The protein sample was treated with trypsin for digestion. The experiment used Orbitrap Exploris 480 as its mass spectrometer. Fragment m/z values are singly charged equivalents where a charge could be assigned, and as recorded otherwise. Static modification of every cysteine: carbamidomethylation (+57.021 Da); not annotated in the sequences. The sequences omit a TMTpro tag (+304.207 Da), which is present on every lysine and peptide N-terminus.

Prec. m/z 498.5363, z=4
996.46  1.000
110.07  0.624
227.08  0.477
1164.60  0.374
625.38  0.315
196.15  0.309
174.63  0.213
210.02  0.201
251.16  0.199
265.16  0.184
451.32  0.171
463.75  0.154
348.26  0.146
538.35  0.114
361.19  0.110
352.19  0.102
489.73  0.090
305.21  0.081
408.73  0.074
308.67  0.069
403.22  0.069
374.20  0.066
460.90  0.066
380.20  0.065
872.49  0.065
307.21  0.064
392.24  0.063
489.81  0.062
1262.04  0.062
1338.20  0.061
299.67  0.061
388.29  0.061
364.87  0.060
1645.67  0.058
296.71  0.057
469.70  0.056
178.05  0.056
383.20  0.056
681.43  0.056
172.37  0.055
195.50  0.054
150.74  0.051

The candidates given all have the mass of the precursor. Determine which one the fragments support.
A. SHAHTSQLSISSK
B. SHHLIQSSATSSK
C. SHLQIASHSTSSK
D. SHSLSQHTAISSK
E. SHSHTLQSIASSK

D - SHSLSQHTAISSK.

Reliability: 99%
Labelled peaks: 110.07 imm H | 265.16 b2^2+ | 299.67 b3-18^2+ | 305.21 tag ion | 308.67 b3^2+ | 361.19 b7^3+ | 392.24 b1 | 408.73 b5^2+ | 451.32 y1 | 463.75 b6-18^2+ | 538.35 y2 | 625.38 y3 | 1164.60 b8-18